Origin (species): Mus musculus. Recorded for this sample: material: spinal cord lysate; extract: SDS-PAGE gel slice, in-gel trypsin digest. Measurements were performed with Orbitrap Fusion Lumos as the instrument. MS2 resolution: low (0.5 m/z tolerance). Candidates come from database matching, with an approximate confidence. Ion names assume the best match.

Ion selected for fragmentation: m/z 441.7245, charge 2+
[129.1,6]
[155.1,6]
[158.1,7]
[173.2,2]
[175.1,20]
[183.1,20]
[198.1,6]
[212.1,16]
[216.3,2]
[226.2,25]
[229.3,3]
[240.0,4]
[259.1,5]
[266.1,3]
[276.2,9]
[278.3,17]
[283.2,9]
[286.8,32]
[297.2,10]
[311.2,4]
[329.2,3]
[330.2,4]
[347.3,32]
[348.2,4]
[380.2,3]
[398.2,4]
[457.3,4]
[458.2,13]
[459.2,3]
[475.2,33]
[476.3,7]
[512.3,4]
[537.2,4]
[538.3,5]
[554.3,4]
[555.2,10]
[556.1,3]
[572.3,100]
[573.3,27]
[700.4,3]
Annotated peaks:
175.1 y1 +R
276.2 y2 +T
347.3 y3 +A
475.2 y4 +Q
572.3 y5 +P
286.8 y5++
700.4 y7 +GA
183.1 b2 +[Ammonia-loss]-QA
240.0 b3 +G
311.2 b4 +A
158.1 y1-NH3
259.1 y2-NH3
329.2 y3-H2O
330.2 y3-NH3
457.3 y4-H2O
458.2 y4-NH3
554.3 y5-H2O
155.1 a2
212.1 a3
283.2 a4
380.2 a5
459.2 y4-NH3 isotope
476.3 y4 isotope
573.3 y5 isotope
ID: [Ammonia-loss]-QAGAPQATR
Confidence: 0.99
Mods: ammonia loss on the N-terminus
Elemental formula: C36H59N13O13
Calculated monoisotopic mass: 881.4355 Da
Precursor error: -1.2 ppm
Explained intensity: 77%
Bonds covered: 7 of 8